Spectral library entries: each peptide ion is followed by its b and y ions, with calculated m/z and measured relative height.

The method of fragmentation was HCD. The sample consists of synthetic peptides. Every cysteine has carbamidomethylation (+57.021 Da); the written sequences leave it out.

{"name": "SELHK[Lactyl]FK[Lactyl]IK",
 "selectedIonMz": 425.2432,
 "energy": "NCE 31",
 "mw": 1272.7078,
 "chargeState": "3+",
 "Mz": [147.113,217.082,260.197,404.252,460.313,472.782,529.324,593.845,607.381,807.497,944.556],
 "rel_int": [0.957,0.387,0.266,0.260,0.281,1.000,0.771,0.385,0.219,0.549,0.070],
 "ann": ["y1+","b2+","y2+","y5++","y3+","y6++","y7++","y8++","y4+","y5+","y6+"]}

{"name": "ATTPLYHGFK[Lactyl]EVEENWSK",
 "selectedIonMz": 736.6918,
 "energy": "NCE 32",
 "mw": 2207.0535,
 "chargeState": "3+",
 "Mz": [147.113,173.092,234.145,274.140,420.224,534.267,647.340,659.327,663.310,684.328,781.368,792.352,862.899,891.421,894.926,919.441,967.968,1018.492,1020.463,1069.016,1220.579,1317.647,1424.669],
 "rel_int": [0.467,0.398,0.317,0.245,0.169,0.133,0.047,0.053,0.261,0.209,0.239,0.422,0.235,0.349,0.031,0.234,1.000,0.066,0.208,0.041,0.104,0.041,0.314],
 "ann": ["y1+","b2+","y2+","b3+","y3+","y4+","b6+","b11++","y5+","y10++","y12++","y6+","y13++","y7+","b15++","y14++","y15++","y16++","y8+","y17++","y9+","b11+","y11+"]}

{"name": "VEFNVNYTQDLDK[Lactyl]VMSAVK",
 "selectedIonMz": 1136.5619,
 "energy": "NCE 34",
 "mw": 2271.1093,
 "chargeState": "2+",
 "Mz": [147.113,229.118,246.181,317.218,376.187,404.250,490.230,535.291,589.298,634.359,834.475,949.502,1062.586,1177.613,1305.672,1406.720,1569.783,1683.826,1782.894],
 "rel_int": [0.256,1.000,0.173,0.200,0.353,0.425,0.653,0.625,0.174,0.446,0.360,0.378,0.280,0.504,0.302,0.545,0.301,0.488,0.156],
 "ann": ["y1+","b2+","y2+","y3+","b3+","y4+","b4+","y5+","b5+","y6+","y7+","y8+","y9+","y10+","y11+","y12+","y13+","y14+","y15+"]}

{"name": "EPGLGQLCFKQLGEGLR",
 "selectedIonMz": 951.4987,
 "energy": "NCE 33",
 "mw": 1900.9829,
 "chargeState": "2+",
 "Mz": [175.119,227.103,284.124,288.203,345.224,397.208,474.267,582.288,629.816,644.373,1258.625,1371.709,1428.730],
 "rel_int": [0.528,0.126,0.190,0.146,0.083,0.093,0.054,0.042,0.048,0.057,1.000,0.161,0.330],
 "ann": ["y1+","b2+","b3+","y2+","y3+","b4+","y4+","b6+","b11++","y6+","b11+","b12+","b13+"]}

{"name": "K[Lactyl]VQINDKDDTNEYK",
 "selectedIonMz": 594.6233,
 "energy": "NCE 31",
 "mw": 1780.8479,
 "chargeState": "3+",
 "Mz": [147.113,300.192,310.176,328.192,385.172,385.706,439.219,506.733,507.267,541.334,553.262,564.246,621.268,654.309,677.810,741.839,769.336,791.373,884.363,898.499,1012.458,1127.485,1241.528],
 "rel_int": [1.000,0.189,0.215,0.007,0.025,0.031,0.124,0.020,0.006,0.009,0.158,0.057,0.092,0.095,0.113,0.113,0.043,0.117,0.062,0.011,0.067,0.005,0.006],
 "ann": ["y1+","b2+","y2+","b5++","y6++","b6++","y3+","y8++","b8++","b4+","y4+","y9++","y10++","y5+","y11++","y12++","y6+","y13++","y7+","b7+","y8+","y9+","y10+"]}

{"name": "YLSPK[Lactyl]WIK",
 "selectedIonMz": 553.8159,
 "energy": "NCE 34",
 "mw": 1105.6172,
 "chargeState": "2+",
 "Mz": [147.113,260.197,277.155,364.187,372.226,415.742,424.221,446.276,646.392,743.445,830.477,943.561],
 "rel_int": [0.328,0.094,0.347,0.069,0.217,0.054,0.083,0.303,0.170,0.543,1.000,0.170],
 "ann": ["y1+","y2+","b2+","b3+","y5++","y6++","b6++","y3+","y4+","y5+","y6+","y7+"]}

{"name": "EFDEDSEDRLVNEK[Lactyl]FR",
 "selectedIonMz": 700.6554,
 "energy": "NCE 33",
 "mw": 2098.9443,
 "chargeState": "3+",
 "Mz": [175.119,277.118,322.187,383.198,392.145,522.303,567.325,624.838,651.346,689.360,732.876,765.389,790.389,854.910,864.457,912.424,977.541,985.958],
 "rel_int": [0.148,0.038,0.065,0.014,0.015,0.125,0.290,0.284,0.115,0.160,0.870,0.474,0.865,0.463,0.129,1.000,0.067,0.077],
 "ann": ["y1+","b2+","y2+","y5++","b3+","y3+","y8++","y9++","y4+","y10++","y11++","y5+","y12++","y13++","y6+","y14++","y7+","y15++"]}

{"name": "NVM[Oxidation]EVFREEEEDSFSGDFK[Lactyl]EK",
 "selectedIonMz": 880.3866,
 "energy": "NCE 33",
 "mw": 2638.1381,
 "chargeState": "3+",
 "Mz": [147.113,214.119,276.155,361.154,476.271,616.278,623.340,680.799,762.320,1231.548,1360.590,1523.632],
 "rel_int": [0.470,1.000,0.219,0.595,0.147,0.787,0.114,0.284,0.526,0.705,0.541,0.750],
 "ann": ["y1+","b2+","y2+","b3+","y3+","y10++","y4+","y11++","b12++","y10+","y11+","b12+"]}

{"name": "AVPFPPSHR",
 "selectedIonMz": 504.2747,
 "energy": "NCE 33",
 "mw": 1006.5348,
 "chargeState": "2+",
 "Mz": [171.113,175.119,248.635,268.166,297.161,370.696,399.210,419.222,496.263,593.315,740.384,837.437],
 "rel_int": [0.046,0.112,0.026,0.027,0.925,0.029,0.018,0.064,0.244,1.000,0.063,0.275],
 "ann": ["b2+","y1+","y4++","b3+","y5++","y6++","y3+","y7++","y4+","y5+","y6+","y7+"]}

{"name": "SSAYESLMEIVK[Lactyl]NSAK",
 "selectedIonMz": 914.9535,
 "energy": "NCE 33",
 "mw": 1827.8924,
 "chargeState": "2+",
 "Mz": [147.113,175.071,218.150,246.108,305.182,409.172,419.225,538.214,546.292,619.341,625.246,718.409,738.330,831.493,869.371,960.536,998.414,1091.577,1111.498,1204.661,1291.693,1420.735,1583.799],
 "rel_int": [0.121,0.121,0.112,0.419,0.215,0.134,0.599,0.112,0.022,0.938,0.068,0.671,0.061,0.507,0.039,0.750,0.064,1.000,0.022,0.354,0.646,0.330,0.058],
 "ann": ["y1+","b2+","y2+","b3+","y3+","b4+","y4+","b5+","y9++","y5+","b6+","y6+","b7+","y7+","b8+","y8+","b9+","y9+","b10+","y10+","y11+","y12+","y13+"]}

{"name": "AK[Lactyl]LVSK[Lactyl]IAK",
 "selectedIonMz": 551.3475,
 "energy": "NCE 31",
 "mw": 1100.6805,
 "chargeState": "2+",
 "Mz": [147.113,218.150,272.160,286.176,331.234,385.245,415.771,484.313,515.829,531.350,571.345,618.382,717.451,771.461,830.535,955.582,1030.651],
 "rel_int": [0.159,0.132,0.896,0.011,0.099,0.219,0.003,0.025,0.082,0.071,0.029,0.304,0.593,0.022,1.000,0.006,0.009],
 "ann": ["y1+","y2+","b2+","b5++","y3+","b3+","y7++","b4+","y8++","y4+","b5+","y5+","y6+","b6+","y7+","b8+","y8+"]}